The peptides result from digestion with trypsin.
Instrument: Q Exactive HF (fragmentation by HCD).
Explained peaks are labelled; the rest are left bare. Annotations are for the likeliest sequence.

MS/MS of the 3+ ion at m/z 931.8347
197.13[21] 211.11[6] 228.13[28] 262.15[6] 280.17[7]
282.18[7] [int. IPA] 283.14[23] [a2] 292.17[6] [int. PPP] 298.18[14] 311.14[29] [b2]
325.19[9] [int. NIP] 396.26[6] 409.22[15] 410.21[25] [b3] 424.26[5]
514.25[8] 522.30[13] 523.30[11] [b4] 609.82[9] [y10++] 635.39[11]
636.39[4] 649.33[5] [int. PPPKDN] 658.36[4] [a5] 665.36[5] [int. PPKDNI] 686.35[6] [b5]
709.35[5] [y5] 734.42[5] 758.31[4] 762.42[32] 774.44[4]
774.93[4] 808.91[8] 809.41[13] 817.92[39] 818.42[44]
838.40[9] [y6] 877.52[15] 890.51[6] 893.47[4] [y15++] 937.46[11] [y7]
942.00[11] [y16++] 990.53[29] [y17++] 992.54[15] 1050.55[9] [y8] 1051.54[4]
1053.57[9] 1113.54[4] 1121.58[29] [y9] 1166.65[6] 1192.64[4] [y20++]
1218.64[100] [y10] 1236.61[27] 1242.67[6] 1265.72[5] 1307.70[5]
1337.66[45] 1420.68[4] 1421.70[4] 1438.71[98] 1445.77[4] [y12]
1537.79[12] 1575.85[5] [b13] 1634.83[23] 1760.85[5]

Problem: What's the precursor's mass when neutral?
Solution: That works out to 2792.482 Da: (m/z − 1.00728) × 3.

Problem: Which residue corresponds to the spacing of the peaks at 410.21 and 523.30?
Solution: For a gap of 113.09, the match is leucine or isoleucine (L/I), with residue mass 113.08.

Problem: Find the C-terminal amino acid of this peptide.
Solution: Arginine (R).

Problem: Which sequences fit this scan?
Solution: YFVLYKPPPKDNIPALVEEYLER, probability 99%

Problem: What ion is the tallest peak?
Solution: The m/z 1218.64 peak is y10, meaning the last 10 residues (PALVEEYLER), charge 1+.

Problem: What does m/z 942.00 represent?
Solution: m/z 942.00, ion y16++, the last 16 residues (PPKDNIPALVEEYLER), charge 2+.